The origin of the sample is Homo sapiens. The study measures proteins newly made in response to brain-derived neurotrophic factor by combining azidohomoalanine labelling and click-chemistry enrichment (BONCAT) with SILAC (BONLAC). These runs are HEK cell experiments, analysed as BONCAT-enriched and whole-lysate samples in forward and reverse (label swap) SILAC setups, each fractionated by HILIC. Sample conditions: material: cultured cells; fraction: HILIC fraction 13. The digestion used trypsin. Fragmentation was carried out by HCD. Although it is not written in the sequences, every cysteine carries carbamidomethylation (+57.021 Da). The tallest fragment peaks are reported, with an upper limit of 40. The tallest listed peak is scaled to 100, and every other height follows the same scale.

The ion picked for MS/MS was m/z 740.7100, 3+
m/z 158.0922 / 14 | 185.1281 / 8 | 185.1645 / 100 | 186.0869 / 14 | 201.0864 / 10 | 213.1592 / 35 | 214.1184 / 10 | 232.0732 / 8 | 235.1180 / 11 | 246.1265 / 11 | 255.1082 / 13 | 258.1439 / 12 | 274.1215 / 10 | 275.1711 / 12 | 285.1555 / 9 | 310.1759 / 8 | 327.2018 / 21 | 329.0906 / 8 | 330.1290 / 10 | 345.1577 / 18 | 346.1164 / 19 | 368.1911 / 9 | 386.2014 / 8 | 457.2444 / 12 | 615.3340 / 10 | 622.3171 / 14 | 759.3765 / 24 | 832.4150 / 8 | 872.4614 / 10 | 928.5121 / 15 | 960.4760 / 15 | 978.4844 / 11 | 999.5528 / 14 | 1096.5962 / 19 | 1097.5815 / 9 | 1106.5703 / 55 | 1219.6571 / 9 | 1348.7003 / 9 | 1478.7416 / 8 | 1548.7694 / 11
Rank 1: LVN(+0.98)ACLAEELPHIHAFEQK
P(correct): 60%
Alternative assignments: LVNACLAEELPHIHAFEQK via the M+1 peak, 40%
Neutral mass: 2219.108 Da
Annotated peaks (top candidate): [(275.1711, "y2"), (622.3171, "y5"), (759.3765, "y6"), (872.4614, "y7"), (1106.5703, "y9"), (1219.6571, "y10"), (1348.7003, "y11"), (1548.7694, "y13"), (213.1592, "b2"), (258.1439, "y2-NH3"), (386.2014, "y3-H2O"), (310.1759, "b3-H2O"), (185.1645, "a2"), (185.1281, "internal LA"), (201.0864, "internal AE"), (232.0732, "internal AC"), (235.1180, "internal PH"), (246.1265, "internal CL-CO"), (274.1215, "internal CL"), (330.1290, "internal AEE"), (345.1577, "internal ACL")]